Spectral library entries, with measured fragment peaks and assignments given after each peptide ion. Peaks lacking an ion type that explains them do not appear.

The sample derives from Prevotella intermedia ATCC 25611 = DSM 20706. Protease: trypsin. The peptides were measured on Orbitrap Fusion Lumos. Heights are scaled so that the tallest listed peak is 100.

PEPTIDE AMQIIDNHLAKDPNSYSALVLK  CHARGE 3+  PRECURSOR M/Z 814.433
1) 110.07 : 17 "imm. H"
2) 129.10 : 47 "y1-H2O"
3) 130.09 : 18 "y1-NH3"
4) 136.08 : 18 "imm. Y"
5) 147.11 : 39 "y1"
6) 175.09 : 88 "a2"
7) 203.08 : 46 "b2"
8) 212.10 : 14 "PN internal"
9) 214.15 : 27 "QI-CO internal"
10) 242.15 : 13 "QI internal"
11) 242.19 : 9 "y2-H2O"
12) 252.11 : 9 "NH internal"
13) 260.11 : 21 "MQ internal"
14) 260.20 : 43 "y2"
15) 299.14 : 10 "PNS internal"
16) 331.14 : 100 "b3"
17) 359.27 : 20 "y3"
18) 367.14 : 15 "DNH internal"
19) 444.23 : 27 "b4"
20) 472.35 : 16 "y4"
21) 480.22 : 18 "IDNH internal"
22) 546.31 : 14 "y10++"
23) 630.42 : 21 "y6"
24) 793.48 : 11 "y7"
25) 880.51 : 19 "y8"
26) 885.48 : 9 "y16++"
27) 885.98 : 11 "y16++ isotope"
28) 923.44 : 12 "b8"
29) 942.99 : 12 "y17++"
30) 943.49 : 20 "y17++ isotope"
31) 991.02 : 10 "y18-NH3++"
32) 994.55 : 14 "y9"
33) 999.53 : 33 "y18++"
34) 1036.52 : 11 "b9"
35) 1056.08 : 26 "y19++"
36) 1056.58 : 37 "y19++ isotope"
37) 1091.61 : 74 "y10"
38) 1111.60 : 15 "y20-NH3++"
39) 1206.63 : 26 "y11"
40) 1334.73 : 15 "y12"
41) 1405.76 : 20 "y13"
Match confidence: 0.99

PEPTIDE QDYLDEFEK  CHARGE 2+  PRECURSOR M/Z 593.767
1) 86.10 : 47 "imm. L/I"
2) 101.07 : 18 "a1"
3) 102.05 : 9 "imm. E"
4) 120.08 : 21 "imm. F"
5) 129.10 : 26 "y1-H2O"
6) 130.09 : 18 "y1-NH3"
7) 136.08 : 100 "imm. Y"
8) 147.11 : 37 "y1"
9) 216.10 : 6 "a2"
10) 226.08 : 20 "b2-H2O"
11) 227.07 : 15 "b2-NH3"
12) 244.09 : 18 "b2"
13) 245.08 : 14 "DE internal"
14) 258.15 : 20 "y2-H2O"
15) 276.16 : 17 "y2"
16) 277.12 : 9 "EF internal"
17) 358.16 : 8 "LDE internal"
18) 389.15 : 10 "b3-H2O"
19) 390.13 : 11 "b3-NH3"
20) 392.15 : 10 "DEF internal"
21) 407.16 : 7 "b3"
22) 423.22 : 30 "y3"
23) 502.23 : 7 "b4-H2O"
24) 534.26 : 17 "y4-H2O"
25) 552.27 : 34 "y4"
26) 584.76 : 66 "precursor-H2O++"
27) 617.26 : 17 "b5-H2O"
28) 667.29 : 94 "y5"
29) 746.30 : 22 "b6-H2O"
30) 780.38 : 43 "y6"
31) 893.37 : 13 "b7-H2O"
32) 943.44 : 21 "y7"
33) 1022.41 : 11 "b8-H2O"
34) 1058.47 : 14 "y8"
Match confidence: 0.99

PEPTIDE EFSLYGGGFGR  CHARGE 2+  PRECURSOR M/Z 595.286
1) 86.10 : 13 "imm. L/I"
2) 102.05 : 2 "a1"
3) 112.09 : 1 "imm. R-NH3"
4) 120.08 : 9 "imm. F"
5) 136.08 : 9 "imm. Y"
6) 158.09 : 2 "y1-NH3"
7) 173.13 : 8 "SL-CO internal"
8) 175.12 : 4 "y1"
9) 201.12 : 4 "SL internal"
10) 215.11 : 2 "y2-NH3"
11) 232.14 : 3 "y2"
12) 235.11 : 2 "FS internal"
13) 249.12 : 40 "a2"
14) 249.16 : 3 "LY-CO internal"
15) 259.11 : 12 "b2-H2O"
16) 277.12 : 12 "b2"
17) 277.15 : 1 "LY internal"
18) 319.14 : 1 "GGGF internal"
19) 346.14 : 27 "b3-H2O"
20) 357.17 : 3 "y7++"
21) 362.18 : 2 "y3-NH3"
22) 364.15 : 10 "b3"
23) 379.21 : 2 "y3"
24) 419.20 : 1 "y4-NH3"
25) 436.23 : 5 "y4"
26) 459.22 : 6 "b4-H2O"
27) 476.22 : 2 "y5-NH3"
28) 493.25 : 15 "y5"
29) 533.25 : 4 "y6-NH3"
30) 550.27 : 100 "y6"
31) 696.31 : 3 "y7-NH3"
32) 713.34 : 93 "y7"
33) 826.42 : 19 "y8"
34) 895.44 : 2 "y9-H2O"
35) 913.45 : 45 "y9"
Match confidence: 0.99

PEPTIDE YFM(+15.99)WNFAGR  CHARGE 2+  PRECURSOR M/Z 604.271
1) 120.08 : 62 "imm. F"
2) 136.08 : 100 "imm. Y"
3) 175.12 : 31 "y1"
4) 232.14 : 15 "y2"
5) 283.14 : 66 "a2"
6) 303.18 : 14 "y3"
7) 311.14 : 18 "b2"
8) 394.18 : 11 "b3-CH4SO"
9) 450.25 : 26 "y4"
10) 458.17 : 16 "b3"
11) 564.29 : 48 "y5"
12) 572.27 : 9 "precursor-CH4SO++"
13) 750.37 : 90 "y6"
14) 833.41 : 65 "y7-CH4SO"
15) 897.40 : 27 "y7"
16) 980.48 : 16 "y8-CH4SO"
Match confidence: 0.99